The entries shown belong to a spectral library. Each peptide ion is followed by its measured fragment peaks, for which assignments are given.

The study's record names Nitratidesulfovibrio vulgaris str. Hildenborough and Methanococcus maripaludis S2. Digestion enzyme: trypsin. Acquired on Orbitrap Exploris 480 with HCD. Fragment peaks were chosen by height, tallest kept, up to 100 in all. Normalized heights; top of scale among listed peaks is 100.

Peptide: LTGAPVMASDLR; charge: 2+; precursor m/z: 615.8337
101.071 1
102.054 1
110.072 3
112.950 1
120.081 8
125.108 1
129.103 9
130.087 1
136.076 2
142.123 4
147.113 2
152.107 2
159.075 3 TG internal
159.091 2
169.134 11
175.120 7 y1
183.150 1
185.091 1
187.145 14 a2
197.129 11 b2-H2O
199.109 1
215.140 11 b2
230.114 7 TGA internal
233.166 1
241.155 3
254.151 29 b3-H2O
270.109 1
272.162 11 b3
288.204 21 y2
297.192 2
315.204 12 a4
325.188 3 b4-H2O
328.167 2 PVM internal
333.194 1
341.145 1
343.199 7 b4
345.227 2
383.246 1
399.207 1 APVM internal
403.232 1 y3
444.296 1
444.736 21 y8++
469.243 1
480.258 1 y9++
490.264 4 y4
527.272 1
561.301 11 y5
572.392 1
576.288 1
587.340 2
597.301 4
597.786 1
599.305 1
601.264 4 PVMASD internal
605.803 3
607.806 1
692.342 27 y6
758.465 2
775.411 2
791.412 10 y7
870.453 2 y8-H2O
871.442 2 y8-NH3
888.465 100 y8
959.502 3 y9
1016.524 33 y10
1117.572 7 y11
1127.560 1
Chance of being right: 99%

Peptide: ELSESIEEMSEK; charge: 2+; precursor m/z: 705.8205
102.055 18 a1
104.053 4 imm. M
110.072 5
120.081 11
129.102 57 y1-H2O
130.087 9 y1-NH3
136.076 11
147.113 24 y1
171.077 4
171.113 4
173.129 7 LS-CO internal
175.119 31
179.031 4
183.149 4
185.165 12
189.069 5
189.088 10 SE-CO internal
197.129 22
199.072 19 SE-H2O internal
201.124 7 LS internal
213.160 5
214.119 5
215.139 100 a2
217.082 28 SE internal
225.123 18 b2-H2O
228.135 5
230.115 4
243.135 26 b2
245.077 4
257.161 4
258.146 4 y2-H2O
262.119 4
272.172 34
274.188 6
275.210 7
276.159 5 y2
284.161 4
286.105 11 SES-H2O internal
294.145 6
304.115 10 SES internal
310.177 10
312.155 26 b3-H2O
322.052 5
330.167 8 b3
360.105 12
363.188 24 y3
371.208 12
374.276 4
387.205 6
399.188 5
418.210 10
421.122 4
423.186 11
432.225 13
441.200 10 b4-H2O
486.273 7
492.211 6
494.229 23 y4
503.299 10
510.220 11
514.268 5
518.274 6
528.233 12 b5-H2O
531.292 12
575.293 4
575.750 6 y10-H2O++
592.323 6
605.264 6 y5-H2O
623.274 30 y5
657.270 4
667.685 5
670.363 5
671.353 7
678.807 4
687.399 14
688.379 37
715.852 5
734.305 10 y6-H2O
752.315 68 y6
779.899 7
817.384 5
829.424 9
829.937 4
865.399 35 y7
903.934 10
924.445 15
934.417 8 y8-H2O
936.481 4
952.432 87 y8
973.503 5
975.519 7
1037.524 13
1063.466 9 y9-H2O
1081.476 26 y9
1108.602 7
1136.597 22
1150.498 7 y10-H2O
1168.506 88 y10
1185.651 5
1264.700 6
Chance of being right: 99%

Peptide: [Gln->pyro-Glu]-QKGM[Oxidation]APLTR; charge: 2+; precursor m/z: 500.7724
101.071 3 imm. Q
110.071 2
112.087 2 imm. R-NH3
129.102 38
136.076 3
147.114 3
157.134 2
175.120 8 y1
189.069 1
199.182 1
207.115 1
214.156 2
221.141 1
222.125 5 b2-H2O
223.108 1 b2-NH3
224.141 1
231.126 1
239.151 28
240.134 20 b2
242.151 3
259.141 2 y2-NH3
260.106 1
260.198 3
276.169 2 y2
279.146 3 b3-H2O
297.155 5 b3
311.173 5
314.182 1
337.225 2
345.160 1
346.845 1
352.198 11
355.236 3
368.192 1
380.196 1 b4-CH4SO
389.253 2 y3
416.193 1
423.235 5
428.195 6
428.739 2
437.254 10
450.242 2
450.741 3
451.239 4
468.767 6 prec-CH4SO++
469.276 7 y4-NH3
471.240 4
475.256 2
483.333 10
483.761 5
484.320 15
486.304 51 y4
492.182 2
492.277 76
498.248 2
508.619 2
519.772 1
545.312 1
557.341 30 y5
583.317 2
605.983 1
629.666 2
641.334 1
645.380 1
688.381 10
697.387 3
697.879 3
709.384 1
728.383 1
745.404 100
755.395 1
761.403 2 y7
762.417 3 b8-CH4SO
774.394 4
775.417 2
826.441 1
873.507 3
Chance of being right: 90%